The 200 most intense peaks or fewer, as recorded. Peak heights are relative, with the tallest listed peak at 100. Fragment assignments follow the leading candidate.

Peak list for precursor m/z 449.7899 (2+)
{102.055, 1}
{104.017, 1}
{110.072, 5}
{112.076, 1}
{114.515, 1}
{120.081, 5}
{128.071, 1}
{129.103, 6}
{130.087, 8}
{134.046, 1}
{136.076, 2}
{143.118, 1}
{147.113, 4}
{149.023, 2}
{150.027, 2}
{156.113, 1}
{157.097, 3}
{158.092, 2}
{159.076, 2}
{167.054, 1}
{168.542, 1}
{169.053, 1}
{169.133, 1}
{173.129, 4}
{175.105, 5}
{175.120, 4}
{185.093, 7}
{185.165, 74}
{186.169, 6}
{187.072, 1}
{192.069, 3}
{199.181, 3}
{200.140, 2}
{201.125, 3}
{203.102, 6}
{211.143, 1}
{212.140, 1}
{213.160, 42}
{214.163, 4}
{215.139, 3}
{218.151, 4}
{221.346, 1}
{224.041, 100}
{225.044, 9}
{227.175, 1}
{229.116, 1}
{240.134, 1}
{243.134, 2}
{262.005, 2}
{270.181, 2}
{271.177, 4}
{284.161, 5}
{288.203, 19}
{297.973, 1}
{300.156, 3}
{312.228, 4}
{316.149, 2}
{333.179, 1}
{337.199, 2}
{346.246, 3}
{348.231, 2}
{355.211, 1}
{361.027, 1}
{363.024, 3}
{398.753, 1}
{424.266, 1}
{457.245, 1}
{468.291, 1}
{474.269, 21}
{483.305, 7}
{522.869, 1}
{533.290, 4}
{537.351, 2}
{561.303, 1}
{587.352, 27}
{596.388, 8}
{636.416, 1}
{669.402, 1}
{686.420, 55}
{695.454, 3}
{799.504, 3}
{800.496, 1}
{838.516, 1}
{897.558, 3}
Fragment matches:
175.120,y1 +R
288.203,y2 +I
474.269,y4 +GE
587.352,y5 +L
686.420,y6 +V
799.504,y7 +I
213.160,b2 +VI
312.228,b3 +V
158.092,y1-NH3
271.177,y2-NH3
457.245,y4-NH3
185.165,a2
159.076,int GE-CO
187.072,int GE
215.139,int EI-CO
243.134,int EI
270.181,int VLG
300.156,int LGE
102.055,imm E
186.169,a2 iso1
214.163,b2 iso1
Best candidate: VIVLGEIR - secure, 99%
Elemental formula: C41H75N11O11; Theoretical neutral mass: 897.5648 Da; Precursor mass error: +0.6 ppm; Cleavages seen: 6 of 7; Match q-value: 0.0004; Protein: Electron transfer flavoprotein subunit alpha (etfA, P94551); Position in protein: 5-12; Measured neutral mass: 897.565 Da; Residues the ladder does not order: G5-E6

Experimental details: The sample was obtained from Bacillus subtilis subsp. subtilis str. 168. The sample: strain: 168. Cleaved with trypsin. These spectra were measured on Q Exactive.